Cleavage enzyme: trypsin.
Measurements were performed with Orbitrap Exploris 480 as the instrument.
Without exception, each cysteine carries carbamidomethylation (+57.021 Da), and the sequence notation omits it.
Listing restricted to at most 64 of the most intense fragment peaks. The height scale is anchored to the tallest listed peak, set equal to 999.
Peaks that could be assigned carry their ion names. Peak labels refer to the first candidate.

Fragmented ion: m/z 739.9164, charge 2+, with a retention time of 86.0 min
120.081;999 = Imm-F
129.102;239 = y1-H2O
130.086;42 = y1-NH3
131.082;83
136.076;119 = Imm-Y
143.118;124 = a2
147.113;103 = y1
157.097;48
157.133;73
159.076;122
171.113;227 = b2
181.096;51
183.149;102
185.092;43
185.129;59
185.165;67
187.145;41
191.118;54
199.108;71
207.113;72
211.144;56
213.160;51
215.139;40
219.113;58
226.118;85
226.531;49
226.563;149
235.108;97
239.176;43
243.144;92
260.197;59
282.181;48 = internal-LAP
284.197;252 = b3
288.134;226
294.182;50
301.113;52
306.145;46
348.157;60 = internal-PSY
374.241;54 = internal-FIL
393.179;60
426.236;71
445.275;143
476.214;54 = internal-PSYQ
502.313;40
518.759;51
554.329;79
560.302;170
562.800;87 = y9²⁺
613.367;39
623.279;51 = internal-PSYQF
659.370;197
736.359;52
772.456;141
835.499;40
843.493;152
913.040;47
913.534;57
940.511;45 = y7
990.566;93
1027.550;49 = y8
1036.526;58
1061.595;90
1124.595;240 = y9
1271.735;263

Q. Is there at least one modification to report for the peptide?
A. Modifications to report: none.

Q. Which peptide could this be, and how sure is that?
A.
* GILAPSYQFILEK | 98%